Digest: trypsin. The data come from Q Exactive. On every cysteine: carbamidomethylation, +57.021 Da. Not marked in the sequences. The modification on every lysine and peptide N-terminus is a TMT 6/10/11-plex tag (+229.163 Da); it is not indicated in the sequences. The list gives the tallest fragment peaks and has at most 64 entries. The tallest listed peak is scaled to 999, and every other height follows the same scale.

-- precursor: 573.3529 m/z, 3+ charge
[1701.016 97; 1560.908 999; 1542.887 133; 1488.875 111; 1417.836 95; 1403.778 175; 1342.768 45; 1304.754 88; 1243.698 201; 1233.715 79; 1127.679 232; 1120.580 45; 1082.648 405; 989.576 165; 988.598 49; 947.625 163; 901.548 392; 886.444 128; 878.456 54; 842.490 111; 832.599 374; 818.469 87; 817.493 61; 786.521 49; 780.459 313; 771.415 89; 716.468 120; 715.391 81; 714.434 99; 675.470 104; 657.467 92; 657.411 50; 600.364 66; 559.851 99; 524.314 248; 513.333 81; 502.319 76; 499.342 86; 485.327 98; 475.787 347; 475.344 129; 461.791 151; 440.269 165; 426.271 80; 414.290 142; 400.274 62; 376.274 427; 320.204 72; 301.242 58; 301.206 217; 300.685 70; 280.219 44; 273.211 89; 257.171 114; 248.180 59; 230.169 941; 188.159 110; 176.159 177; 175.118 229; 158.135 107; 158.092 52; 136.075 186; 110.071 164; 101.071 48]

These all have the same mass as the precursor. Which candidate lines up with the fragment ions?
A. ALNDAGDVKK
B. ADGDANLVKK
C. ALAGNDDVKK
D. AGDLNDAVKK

C, sequence ALAGNDDVKK.

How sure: 98%
Ions assigned: {"230.17": "whole tag", "273.21": "a1", "301.21": "b1", "376.27": "y1", "414.29": "b2", "485.33": "b3", "771.42": "b6", "832.60": "y3", "886.44": "b7", "947.63": "y4", "1233.72": "y7", "1304.75": "y8", "1342.77": "b9", "1417.84": "y9"}